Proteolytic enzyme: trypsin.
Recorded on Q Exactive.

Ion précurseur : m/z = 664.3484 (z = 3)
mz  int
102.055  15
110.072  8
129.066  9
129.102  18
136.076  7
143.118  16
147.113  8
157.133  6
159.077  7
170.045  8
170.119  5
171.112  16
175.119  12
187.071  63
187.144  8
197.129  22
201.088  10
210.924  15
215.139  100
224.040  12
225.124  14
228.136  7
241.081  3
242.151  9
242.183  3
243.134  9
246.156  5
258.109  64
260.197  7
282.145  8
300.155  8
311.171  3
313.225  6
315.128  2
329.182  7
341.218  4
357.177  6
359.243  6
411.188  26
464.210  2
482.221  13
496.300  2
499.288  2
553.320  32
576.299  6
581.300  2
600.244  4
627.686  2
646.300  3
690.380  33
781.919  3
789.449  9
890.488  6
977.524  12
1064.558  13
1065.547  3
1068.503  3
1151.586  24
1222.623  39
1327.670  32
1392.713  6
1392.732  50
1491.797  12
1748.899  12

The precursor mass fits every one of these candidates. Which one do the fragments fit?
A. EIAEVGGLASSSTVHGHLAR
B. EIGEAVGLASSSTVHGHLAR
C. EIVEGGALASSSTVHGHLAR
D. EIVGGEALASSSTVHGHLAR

B

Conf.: 99%
Peak assignments:
a1	102.055
imm. H	110.072
int IG-CO	143.118
int AS	159.077
int IG	171.112
y1	175.119
int GE	187.071
int EA	201.088
a2	215.139
b2-H2O	225.124
int GLA	242.151
b2	243.134
y2	246.156
int GEA	258.109
b3-H2O	282.145
b3	300.155
int GLAS	329.182
int AVGL	341.218
int GEAV	357.177
y3	359.243
b4-H2O	411.188
b5-H2O	482.221
y4	496.300
y5	553.320
y11 2+	576.299
b6-H2O	581.300
y6	690.380
y16 2+	781.919
y7	789.449
y8	890.488
y9	977.524
y10	1064.558
y11	1151.586
y12	1222.623
y14	1392.732
y15	1491.797
y18	1748.899